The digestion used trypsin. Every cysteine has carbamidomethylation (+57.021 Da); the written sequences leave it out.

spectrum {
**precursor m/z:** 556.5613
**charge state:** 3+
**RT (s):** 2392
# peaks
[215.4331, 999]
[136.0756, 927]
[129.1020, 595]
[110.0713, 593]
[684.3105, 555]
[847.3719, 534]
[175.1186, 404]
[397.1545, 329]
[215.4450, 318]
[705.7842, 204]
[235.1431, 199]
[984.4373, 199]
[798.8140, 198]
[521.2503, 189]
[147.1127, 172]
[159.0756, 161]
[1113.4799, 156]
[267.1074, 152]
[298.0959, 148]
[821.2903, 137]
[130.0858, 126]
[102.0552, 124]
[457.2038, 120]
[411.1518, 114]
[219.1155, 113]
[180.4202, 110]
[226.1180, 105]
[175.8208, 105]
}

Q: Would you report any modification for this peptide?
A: No reportable modification.

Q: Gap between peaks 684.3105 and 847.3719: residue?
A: For a gap of 163.0614, the match is tyrosine (Y), with residue mass 163.0633.

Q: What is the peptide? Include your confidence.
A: AGECHEHYYSQMR 0.99

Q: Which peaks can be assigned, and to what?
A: 175.1186 y1 +R, 521.2503 y4 +SQM, 684.3105 y5 +Y, 847.3719 y6 +Y, 984.4373 y7 +H, 1113.4799 y8 +E, 705.7842 y10^2 +CH, 798.8140 y12^2 +GE, 821.2903 b7, 411.1518 b7^2, 267.1074 internal-HE, 298.0959 internal-CH, 102.0552 imm E, 110.0713 imm H, 136.0756 imm Y

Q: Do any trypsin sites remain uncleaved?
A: No missed cleavages.